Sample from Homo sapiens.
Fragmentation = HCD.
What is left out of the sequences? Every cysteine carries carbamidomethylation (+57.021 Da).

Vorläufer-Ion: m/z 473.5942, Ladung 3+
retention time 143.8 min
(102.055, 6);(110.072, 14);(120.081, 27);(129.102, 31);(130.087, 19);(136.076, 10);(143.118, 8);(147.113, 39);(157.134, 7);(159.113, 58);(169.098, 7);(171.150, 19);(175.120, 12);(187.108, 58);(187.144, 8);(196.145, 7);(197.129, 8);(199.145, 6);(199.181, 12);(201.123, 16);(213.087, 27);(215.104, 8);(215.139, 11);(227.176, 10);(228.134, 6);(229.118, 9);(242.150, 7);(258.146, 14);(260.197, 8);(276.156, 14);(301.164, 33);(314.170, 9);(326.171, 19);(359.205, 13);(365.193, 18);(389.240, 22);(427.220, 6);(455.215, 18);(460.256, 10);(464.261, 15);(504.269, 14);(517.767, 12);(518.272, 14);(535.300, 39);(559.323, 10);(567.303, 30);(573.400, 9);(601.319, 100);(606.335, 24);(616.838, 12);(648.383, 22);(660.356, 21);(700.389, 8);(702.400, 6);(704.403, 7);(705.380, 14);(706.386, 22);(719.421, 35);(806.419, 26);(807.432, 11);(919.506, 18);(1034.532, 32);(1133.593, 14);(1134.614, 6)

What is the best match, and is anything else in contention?
VSVVDLTCRLEK [very high, 99%]

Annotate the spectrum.
y1 = 147.11, y2 = 276.16, y3 = 389.24, y6 = 806.42, y7 = 919.51, y7^2 = 460.26, y8 = 1034.53, y8^2 = 517.77, y9 = 1133.59, y9^2 = 567.30, y10^2 = 616.84, y11^2 = 660.36, b2 = 187.11, y1-18 = 129.10, y1-17 = 130.09, y2-18 = 258.15, b2-18 = 169.10, a2 = 159.11, internal-VVD = 314.17, E immonium = 102.06, y8^2 iso1 = 518.27

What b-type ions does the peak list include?
b2.

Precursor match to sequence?
With a calculated m/z of 473.5939, the error comes to +0.6 ppm.